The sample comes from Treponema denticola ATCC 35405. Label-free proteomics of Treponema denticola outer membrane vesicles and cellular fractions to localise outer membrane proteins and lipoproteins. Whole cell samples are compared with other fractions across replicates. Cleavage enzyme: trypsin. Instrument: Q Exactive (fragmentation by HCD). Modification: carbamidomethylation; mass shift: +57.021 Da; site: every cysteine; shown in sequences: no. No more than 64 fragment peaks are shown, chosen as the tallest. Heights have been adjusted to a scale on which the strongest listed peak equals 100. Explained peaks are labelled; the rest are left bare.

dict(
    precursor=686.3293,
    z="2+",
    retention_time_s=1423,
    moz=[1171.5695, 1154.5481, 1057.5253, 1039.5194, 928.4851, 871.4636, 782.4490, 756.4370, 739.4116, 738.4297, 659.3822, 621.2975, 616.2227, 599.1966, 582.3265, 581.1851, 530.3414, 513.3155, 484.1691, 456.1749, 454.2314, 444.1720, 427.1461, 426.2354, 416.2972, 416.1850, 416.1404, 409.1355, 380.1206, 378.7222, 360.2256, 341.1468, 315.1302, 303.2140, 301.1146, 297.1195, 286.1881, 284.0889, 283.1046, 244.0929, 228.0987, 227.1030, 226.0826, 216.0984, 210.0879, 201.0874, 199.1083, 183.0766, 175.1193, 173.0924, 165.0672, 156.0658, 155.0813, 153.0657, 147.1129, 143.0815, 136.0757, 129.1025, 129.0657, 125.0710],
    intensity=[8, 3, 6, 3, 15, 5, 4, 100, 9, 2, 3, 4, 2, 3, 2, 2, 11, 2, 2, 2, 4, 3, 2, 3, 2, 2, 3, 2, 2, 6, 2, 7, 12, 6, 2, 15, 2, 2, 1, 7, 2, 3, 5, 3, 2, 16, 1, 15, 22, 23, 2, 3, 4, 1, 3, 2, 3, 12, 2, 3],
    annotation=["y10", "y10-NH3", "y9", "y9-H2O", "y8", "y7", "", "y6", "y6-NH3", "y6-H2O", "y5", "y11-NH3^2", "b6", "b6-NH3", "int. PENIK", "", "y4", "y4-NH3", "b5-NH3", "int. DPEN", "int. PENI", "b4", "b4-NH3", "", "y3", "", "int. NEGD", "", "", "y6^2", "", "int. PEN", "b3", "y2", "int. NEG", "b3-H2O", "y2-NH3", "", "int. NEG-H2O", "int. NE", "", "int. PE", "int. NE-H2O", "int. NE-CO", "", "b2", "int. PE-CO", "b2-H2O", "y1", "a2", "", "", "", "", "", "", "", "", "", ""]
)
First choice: (+26.02)-SSNEGDPENIKR
Confidence: favoured
Neutral mass: 1370.644 Da